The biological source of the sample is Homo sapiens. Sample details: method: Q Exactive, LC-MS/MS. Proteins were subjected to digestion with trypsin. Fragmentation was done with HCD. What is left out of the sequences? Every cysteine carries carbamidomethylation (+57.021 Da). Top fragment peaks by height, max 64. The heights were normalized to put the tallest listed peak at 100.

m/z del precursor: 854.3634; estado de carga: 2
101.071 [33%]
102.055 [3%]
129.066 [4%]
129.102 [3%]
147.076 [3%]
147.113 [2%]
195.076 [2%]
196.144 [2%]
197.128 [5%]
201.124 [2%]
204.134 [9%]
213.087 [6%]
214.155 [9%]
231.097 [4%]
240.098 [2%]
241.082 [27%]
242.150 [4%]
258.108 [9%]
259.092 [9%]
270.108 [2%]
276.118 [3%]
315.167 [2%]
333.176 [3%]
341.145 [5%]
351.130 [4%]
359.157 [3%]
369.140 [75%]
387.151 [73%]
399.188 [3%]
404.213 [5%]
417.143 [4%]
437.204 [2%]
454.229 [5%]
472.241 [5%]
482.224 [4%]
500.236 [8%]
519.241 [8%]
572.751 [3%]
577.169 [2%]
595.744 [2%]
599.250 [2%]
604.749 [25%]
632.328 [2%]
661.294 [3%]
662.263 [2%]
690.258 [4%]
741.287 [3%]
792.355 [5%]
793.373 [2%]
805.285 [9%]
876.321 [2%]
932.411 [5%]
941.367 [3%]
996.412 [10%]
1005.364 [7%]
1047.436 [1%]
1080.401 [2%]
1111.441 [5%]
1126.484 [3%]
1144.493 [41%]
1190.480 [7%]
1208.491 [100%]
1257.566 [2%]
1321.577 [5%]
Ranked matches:
1) EEQIPDGM[Oxidation]CIDAEGK [0.99]
Calculated mass: 1706.7128 Da; Mass error: -0.3 ppm; Bonds covered: 12 of 14; From protein: Regucalcin (RGN, Q15493); Residues: 199-213; Organism: Homo sapiens; Measured neutral mass: 1706.712 Da
Labelled peaks:
101.071 [33%] Imm-Q
102.055 [3%] a1
129.066 [4%] ?
129.102 [3%] y1-H2O
147.076 [3%] ?
147.113 [2%] y1
195.076 [2%] ?
196.144 [2%] ?
197.128 [5%] ?
201.124 [2%] ?
204.134 [9%] y2
213.087 [6%] int(PD)
214.155 [9%] int(QI-CO)
231.097 [4%] a2
240.098 [2%] int(EQ-H2O)
241.082 [27%] b2-H2O
242.150 [4%] int(QI)
258.108 [9%] int(EQ)
259.092 [9%] b2
270.108 [2%] int(PDG)
276.118 [3%] ?
315.167 [2%] y3-H2O
333.176 [3%] y3
341.145 [5%] ?
351.130 [4%] ?
359.157 [3%] a3
369.140 [75%] b3-H2O
387.151 [73%] b3
399.188 [3%] ?
404.213 [5%] y4
417.143 [4%] int(PDGM[Oxidation])
437.204 [2%] ?
454.229 [5%] int(QIPD)
472.241 [5%] a4
482.224 [4%] b4-H2O
500.236 [8%] b4
519.241 [8%] y5
572.751 [3%] y11-CH4SO^2
577.169 [2%] ?
595.744 [2%] y11-H2O^2
599.250 [2%] ?
604.749 [25%] y11^2
632.328 [2%] y6
661.294 [3%] y12^2
662.263 [2%] ?
690.258 [4%] int(PDGM[Oxidation]CI)
741.287 [3%] ?
792.355 [5%] y7
793.373 [2%] ?
805.285 [9%] ?
876.321 [2%] ?
932.411 [5%] y9-CH4SO
941.367 [3%] ?
996.412 [10%] y9
1005.364 [7%] ?
1047.436 [1%] y10-CH4SO
1080.401 [2%] ?
1111.441 [5%] y10
1126.484 [3%] ?
1144.493 [41%] y11-CH4SO
1190.480 [7%] y11-H2O
1208.491 [100%] y11
1257.566 [2%] ?
1321.577 [5%] y12